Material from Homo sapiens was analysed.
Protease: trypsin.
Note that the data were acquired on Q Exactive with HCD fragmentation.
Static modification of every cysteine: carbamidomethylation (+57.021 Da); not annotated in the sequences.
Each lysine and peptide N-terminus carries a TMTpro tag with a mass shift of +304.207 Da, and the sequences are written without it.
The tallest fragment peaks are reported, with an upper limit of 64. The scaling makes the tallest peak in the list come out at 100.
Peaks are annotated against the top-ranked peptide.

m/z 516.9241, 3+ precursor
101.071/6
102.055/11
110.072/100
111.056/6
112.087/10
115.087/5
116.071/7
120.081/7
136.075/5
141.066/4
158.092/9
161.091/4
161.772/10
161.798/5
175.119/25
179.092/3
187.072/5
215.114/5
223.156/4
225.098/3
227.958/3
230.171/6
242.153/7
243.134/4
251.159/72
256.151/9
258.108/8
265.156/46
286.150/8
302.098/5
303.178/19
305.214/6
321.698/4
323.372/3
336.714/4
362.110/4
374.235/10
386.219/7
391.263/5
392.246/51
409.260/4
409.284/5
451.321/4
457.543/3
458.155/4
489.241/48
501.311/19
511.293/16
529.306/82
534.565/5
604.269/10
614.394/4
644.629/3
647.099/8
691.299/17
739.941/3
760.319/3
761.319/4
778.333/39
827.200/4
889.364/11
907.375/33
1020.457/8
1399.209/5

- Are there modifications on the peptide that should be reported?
  Nope.

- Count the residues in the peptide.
  The peptide is 12 residues long.

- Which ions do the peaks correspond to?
  immonium E 102.06, immonium H 110.07, immonium R-NH3 112.09, y1-NH3 158.09, y1 175.12, internal-GE 187.07, y2-NH3 215.11, internal-LE 243.13, b2-H2O^2+ 256.15, internal-GEA 258.11, b2^2+ 265.16, y3-NH3 286.15, internal-DGE 302.10, y3 303.18, cleaved tag 305.21, b3^2+ 321.70, b4^2+ 386.22, b1 392.25, y5 489.24, a2 501.31, b2-H2O 511.29, b2 529.31, y6 604.27, a3 614.39, y7 691.30, y8-H2O 760.32, y8 778.33, y9-H2O 889.36, y9 907.38, y10 1020.46

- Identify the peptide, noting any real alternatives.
  SHLESSDGEAGR, probability 99%

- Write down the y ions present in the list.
  y1, y3, y5, y6, y7, y8, y9 and y10.

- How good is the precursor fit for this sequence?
  Using the theoretical m/z of 516.9240, one obtains an error of +0.3 ppm.